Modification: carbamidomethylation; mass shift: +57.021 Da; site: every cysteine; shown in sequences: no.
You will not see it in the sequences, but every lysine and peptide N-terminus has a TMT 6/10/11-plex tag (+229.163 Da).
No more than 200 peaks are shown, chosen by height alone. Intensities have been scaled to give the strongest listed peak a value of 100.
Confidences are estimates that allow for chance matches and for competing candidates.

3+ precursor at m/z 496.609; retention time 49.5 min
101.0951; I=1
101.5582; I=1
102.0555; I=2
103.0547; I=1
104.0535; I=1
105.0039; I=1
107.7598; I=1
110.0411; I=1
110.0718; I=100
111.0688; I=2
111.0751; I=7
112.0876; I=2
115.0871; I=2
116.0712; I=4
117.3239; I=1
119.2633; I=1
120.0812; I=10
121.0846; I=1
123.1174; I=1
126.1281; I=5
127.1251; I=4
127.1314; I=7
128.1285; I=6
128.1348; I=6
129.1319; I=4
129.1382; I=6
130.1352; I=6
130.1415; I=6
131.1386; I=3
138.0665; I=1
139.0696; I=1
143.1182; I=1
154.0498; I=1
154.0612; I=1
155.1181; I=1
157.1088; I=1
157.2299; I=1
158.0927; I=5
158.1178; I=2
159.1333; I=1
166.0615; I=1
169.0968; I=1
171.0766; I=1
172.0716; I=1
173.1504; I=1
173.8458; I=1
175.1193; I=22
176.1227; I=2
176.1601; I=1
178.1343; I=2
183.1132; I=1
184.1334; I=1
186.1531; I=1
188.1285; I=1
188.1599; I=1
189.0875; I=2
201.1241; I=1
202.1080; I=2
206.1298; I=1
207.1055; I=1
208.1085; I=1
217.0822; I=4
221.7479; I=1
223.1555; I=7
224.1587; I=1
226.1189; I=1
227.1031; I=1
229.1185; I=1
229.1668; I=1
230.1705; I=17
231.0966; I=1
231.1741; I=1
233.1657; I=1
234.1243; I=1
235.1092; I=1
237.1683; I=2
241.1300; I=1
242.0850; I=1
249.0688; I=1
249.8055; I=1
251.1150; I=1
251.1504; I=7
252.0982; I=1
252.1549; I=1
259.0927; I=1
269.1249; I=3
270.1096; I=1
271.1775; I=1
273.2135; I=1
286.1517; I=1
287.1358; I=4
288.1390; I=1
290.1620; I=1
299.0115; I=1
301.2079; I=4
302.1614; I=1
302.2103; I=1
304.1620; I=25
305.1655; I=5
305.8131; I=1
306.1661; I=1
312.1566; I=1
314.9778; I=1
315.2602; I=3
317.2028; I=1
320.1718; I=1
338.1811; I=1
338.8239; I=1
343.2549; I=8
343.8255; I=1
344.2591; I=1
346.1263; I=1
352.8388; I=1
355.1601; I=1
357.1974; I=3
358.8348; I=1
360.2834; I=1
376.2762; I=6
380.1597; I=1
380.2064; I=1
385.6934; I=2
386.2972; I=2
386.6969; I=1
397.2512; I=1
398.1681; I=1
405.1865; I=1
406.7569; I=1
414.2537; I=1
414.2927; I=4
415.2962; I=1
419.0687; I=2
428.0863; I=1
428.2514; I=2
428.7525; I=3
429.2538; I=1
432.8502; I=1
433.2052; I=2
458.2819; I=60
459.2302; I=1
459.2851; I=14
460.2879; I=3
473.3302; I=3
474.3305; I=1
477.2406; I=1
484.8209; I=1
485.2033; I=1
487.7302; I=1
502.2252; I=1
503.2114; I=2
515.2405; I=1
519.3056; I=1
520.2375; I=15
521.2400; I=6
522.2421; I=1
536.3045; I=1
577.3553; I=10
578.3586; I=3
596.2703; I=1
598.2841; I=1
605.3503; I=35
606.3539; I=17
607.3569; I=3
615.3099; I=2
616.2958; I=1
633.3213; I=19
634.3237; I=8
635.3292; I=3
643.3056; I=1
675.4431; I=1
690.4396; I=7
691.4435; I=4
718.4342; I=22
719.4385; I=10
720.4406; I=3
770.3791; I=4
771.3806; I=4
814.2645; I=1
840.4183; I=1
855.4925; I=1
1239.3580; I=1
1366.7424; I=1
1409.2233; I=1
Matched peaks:
| m/z | ion |
|---|---|
| 175.1193 | y1 |
| 304.1620 | y2 |
| 433.2052 | y3 |
| 520.2375 | y4 |
| 633.3213 | y5 |
| 770.3791 | y6 |
| 385.6934 | y6^2+ |
| 343.2549 | b1 |
| 458.2819 | b2 |
| 605.3503 | b3 |
| 718.4342 | b4 |
| 855.4925 | b5 |
| 428.2514 | b5^2+ |
| 157.1088 | y1-H2O |
| 158.0927 | y1-NH3 |
| 286.1517 | y2-H2O |
| 287.1358 | y2-NH3 |
| 502.2252 | y4-H2O |
| 503.2114 | y4-NH3 |
| 615.3099 | y5-H2O |
| 616.2958 | y5-NH3 |
| 519.3056 | b7-H2O^2+ |
| 315.2602 | a1 |
| 577.3553 | a3 |
| 690.4396 | a4 |
| 183.1132 | internal LS-H2O |
| 189.0875 | internal SE-CO |
| 201.1241 | internal LS |
| 217.0822 | internal SE |
| 223.1555 | internal LH-CO |
| 231.0966 | internal EE-CO |
| 251.1504 | internal LH |
| 259.0927 | internal EE |
| 320.1718 | internal HLS-H2O |
| 338.1811 | internal HLS |
| 346.1263 | internal SEE |
| 102.0555 | imm(E) |
| 110.0718 | imm(H) |
| 112.0876 | imm(R-NH3) |
| 120.0812 | imm(F) |
| 230.1705 | cleaved tag |
| 126.1281 | tag reporter |
| 127.1251 | tag reporter |
| 127.1314 | tag reporter |
| 128.1285 | tag reporter |
| 128.1348 | tag reporter |
| 129.1319 | tag reporter |
| 129.1382 | tag reporter |
| 130.1352 | tag reporter |
| 130.1415 | tag reporter |
| 131.1386 | tag reporter |
| 111.0751 | imm(H) iso1 |
| 121.0846 | imm(F) iso1 |
| 176.1227 | y1 iso1 |
| 224.1587 | internal LH-CO iso1 |
| 231.1741 | cleaved tag iso1 |
| 252.1549 | internal LH iso1 |
| 288.1390 | y2-NH3 iso1 |
| 305.1655 | y2 iso1 |
| 306.1661 | y2 iso2 |
| 344.2591 | b1 iso1 |
| 459.2851 | b2 iso1 |
| 460.2879 | b2 iso2 |
| 521.2400 | y4 iso1 |
| 522.2421 | y4 iso2 |
| 578.3586 | a3 iso1 |
| 606.3539 | b3 iso1 |
| 607.3569 | b3 iso2 |
| 634.3237 | y5 iso1 |
| 635.3292 | y5 iso2 |
| 691.4435 | a4 iso1 |
| 719.4385 | b4 iso1 |
| 720.4406 | b4 iso2 |
| 771.3806 | y6 iso1 |
Likeliest peptide: IDFLHLSEER - high, 99%
PTMs: only the fixed ones
Cleavages seen: 9 of 9
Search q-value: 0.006
Species: Mus musculus
Observed mass: 1486.805 Da
Peptide ends: one end was not made by the enzyme

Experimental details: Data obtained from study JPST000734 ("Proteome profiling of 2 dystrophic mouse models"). Taxonomy: Mus musculus. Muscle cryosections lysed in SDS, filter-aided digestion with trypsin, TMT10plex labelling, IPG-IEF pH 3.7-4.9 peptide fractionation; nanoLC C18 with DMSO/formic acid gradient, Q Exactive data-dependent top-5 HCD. Sample conditions: strain: C57BL/6 background; material: tibialis anterior muscle; health: mixed: healthy and Duchenne muscular dystrophy models; time: 80 weeks of age; multiplexed genotypes: wild type, mdx, mdx52 (3 mice each); fraction: IEF fraction 57. Enzyme used for proteolysis: trypsin. Spectra were acquired by HCD fragmentation; the instrument was Q Exactive.